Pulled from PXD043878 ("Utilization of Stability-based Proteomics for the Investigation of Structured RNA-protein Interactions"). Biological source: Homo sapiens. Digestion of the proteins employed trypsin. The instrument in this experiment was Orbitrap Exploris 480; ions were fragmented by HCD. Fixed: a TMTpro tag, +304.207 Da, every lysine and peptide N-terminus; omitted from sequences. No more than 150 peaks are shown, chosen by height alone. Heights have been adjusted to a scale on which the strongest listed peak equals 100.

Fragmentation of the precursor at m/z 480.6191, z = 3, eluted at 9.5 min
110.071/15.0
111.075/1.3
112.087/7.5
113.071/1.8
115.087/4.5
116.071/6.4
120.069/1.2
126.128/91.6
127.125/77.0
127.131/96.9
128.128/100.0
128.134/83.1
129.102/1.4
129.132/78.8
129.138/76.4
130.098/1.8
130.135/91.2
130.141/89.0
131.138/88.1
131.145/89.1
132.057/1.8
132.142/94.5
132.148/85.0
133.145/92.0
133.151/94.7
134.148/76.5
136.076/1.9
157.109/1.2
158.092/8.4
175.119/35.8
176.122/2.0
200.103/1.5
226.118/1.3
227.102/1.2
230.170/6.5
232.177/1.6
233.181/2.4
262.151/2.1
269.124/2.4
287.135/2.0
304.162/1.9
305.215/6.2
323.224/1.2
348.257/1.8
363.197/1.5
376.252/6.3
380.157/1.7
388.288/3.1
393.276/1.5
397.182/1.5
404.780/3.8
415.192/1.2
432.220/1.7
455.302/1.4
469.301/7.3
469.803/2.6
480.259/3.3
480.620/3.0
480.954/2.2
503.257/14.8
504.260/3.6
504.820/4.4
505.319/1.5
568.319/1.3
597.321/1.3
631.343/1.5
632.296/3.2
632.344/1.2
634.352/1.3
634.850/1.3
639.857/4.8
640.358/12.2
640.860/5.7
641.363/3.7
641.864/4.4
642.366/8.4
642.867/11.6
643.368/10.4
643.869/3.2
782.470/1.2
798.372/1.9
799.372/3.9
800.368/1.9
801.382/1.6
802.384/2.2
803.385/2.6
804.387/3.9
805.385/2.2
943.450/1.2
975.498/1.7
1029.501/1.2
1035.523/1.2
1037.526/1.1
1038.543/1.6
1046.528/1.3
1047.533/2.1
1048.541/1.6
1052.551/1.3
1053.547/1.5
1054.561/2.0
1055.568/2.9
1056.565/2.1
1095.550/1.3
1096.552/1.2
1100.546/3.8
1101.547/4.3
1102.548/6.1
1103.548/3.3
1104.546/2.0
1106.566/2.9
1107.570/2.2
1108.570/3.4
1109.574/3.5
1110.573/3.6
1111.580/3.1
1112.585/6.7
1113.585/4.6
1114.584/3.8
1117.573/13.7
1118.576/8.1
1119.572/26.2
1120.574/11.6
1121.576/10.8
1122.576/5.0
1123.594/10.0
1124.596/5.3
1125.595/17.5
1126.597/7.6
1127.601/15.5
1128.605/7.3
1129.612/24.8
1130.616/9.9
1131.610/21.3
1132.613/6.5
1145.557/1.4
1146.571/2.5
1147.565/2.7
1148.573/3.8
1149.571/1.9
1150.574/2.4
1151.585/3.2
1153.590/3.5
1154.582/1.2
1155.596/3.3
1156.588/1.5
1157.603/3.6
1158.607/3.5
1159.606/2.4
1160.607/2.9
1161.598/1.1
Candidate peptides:
1. AKEAQER (99%)
Chemical formula: C49[13C]14H108N14[15N]4O19; Monoisotopic mass: 1438.8389 Da; Share of listed intensity explained: 76%; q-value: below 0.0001; Species: Homo sapiens
Assigned peaks: 128.128 -> tag reporter, 127.131 -> tag reporter, 133.151 -> tag reporter, 132.142 -> tag reporter, 133.145 -> tag reporter, 126.128 -> tag reporter, 130.135 -> tag reporter, 131.145 -> tag reporter, 130.141 -> tag reporter, 131.138 -> tag reporter, 132.148 -> tag reporter, 128.134 -> tag reporter, 129.132 -> tag reporter, 127.125 -> tag reporter, 134.148 -> tag reporter, 129.138 -> tag reporter, 175.119 -> y1, 503.257 -> y4, 158.092 -> y1-NH3, 112.087 -> immonium R-NH3, 469.301 -> b3²⁺, 376.252 -> b1, 305.215 -> whole tag, 504.820 -> b4²⁺, 404.780 -> b2²⁺, 504.260 -> y4+i, 632.296 -> y5, 480.620 -> precursor³⁺, 469.803 -> b3²⁺+i, 480.954 -> precursor³⁺+i, 287.135 -> y2-NH3, 176.122 -> y1+i, 304.162 -> y2, 348.257 -> a1, 432.220 -> y3, 505.319 -> b4²⁺+i, 157.109 -> y1-H2O, 415.192 -> y3-NH3